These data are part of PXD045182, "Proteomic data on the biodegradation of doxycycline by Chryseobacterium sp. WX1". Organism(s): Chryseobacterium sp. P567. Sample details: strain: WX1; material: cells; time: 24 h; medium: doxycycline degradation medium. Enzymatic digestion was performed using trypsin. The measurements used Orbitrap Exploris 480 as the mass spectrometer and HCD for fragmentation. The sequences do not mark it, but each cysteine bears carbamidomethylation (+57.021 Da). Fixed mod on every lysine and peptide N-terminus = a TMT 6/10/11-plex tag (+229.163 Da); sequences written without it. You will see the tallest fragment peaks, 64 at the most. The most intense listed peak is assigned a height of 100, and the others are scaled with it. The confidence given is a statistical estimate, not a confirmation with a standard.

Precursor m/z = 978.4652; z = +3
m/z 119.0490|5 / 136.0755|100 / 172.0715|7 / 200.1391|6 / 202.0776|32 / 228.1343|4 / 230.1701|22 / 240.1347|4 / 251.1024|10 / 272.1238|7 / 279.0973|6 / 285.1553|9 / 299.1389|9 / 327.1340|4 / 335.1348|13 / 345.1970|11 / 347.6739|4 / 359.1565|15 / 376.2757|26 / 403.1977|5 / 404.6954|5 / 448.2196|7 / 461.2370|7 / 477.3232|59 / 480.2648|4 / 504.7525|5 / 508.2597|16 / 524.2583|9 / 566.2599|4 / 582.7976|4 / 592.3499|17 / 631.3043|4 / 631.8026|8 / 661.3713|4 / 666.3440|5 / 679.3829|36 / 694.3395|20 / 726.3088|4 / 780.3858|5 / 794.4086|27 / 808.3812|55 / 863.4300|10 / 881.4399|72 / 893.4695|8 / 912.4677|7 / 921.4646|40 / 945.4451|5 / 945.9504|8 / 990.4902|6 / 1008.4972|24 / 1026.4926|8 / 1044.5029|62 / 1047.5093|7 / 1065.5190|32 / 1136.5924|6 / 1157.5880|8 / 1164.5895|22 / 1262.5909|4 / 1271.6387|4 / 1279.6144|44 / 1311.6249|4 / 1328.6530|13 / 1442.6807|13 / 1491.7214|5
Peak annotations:
376.2757 y1 +K
477.3232 y2 +T
592.3499 y3 +D
679.3829 y4 +S
794.4086 y5 +D
881.4399 y6 +S
1044.5029 y7 +Y
1157.5880 y8 +L
1271.6387 y9 +N
1328.6530 y10 +G
1491.7214 y11 +Y
345.1970 b1 +D
508.2597 b2 +Y
694.3395 b3 +W
808.3812 b4 +N
921.4646 b5 +L
1008.4972 b6 +S
1065.5190 b7 +G
1164.5895 b8 +V
1279.6144 b9 +D
1442.6807 b10 +Y
661.3713 y4-H2O
863.4300 y6-H2O
1026.4926 y7-H2O
1311.6249 y10-NH3
990.4902 b6-H2O
1047.5093 b7-H2O
1262.5909 b9-NH3
480.2648 a2
666.3440 a3
780.3858 a4
893.4695 a5
1136.5924 a8
172.0715 internal GN
200.1391 internal NL-CO
228.1343 internal NL
251.1024 internal YS
272.1238 internal GVD
279.0973 internal DY
285.1553 internal GNL
299.1389 internal YY-CO
327.1340 internal YY
335.1348 internal YGN
359.1565 internal SGVD
448.2196 internal YGNL
136.0755 immonium Y
230.1701 tag ion
Top candidate: DYWNLSGVDYYGNLYSDSDTK (prob. 99%)
PTMs: only the fixed ones; Elemental formula: C127[13C]8H191N27[15N]2O44; Monoisotopic mass: 2932.3809 Da; Intensity explained: 88%; Backbone bonds with an ion: 20 of 20; From protein: SusC/RagA family TonB-linked outer membrane protein (EU348_03050, A0A411DIJ2); Position in protein: 471-491; Observed mass: 2932.374 Da; Stretches of unproven order: none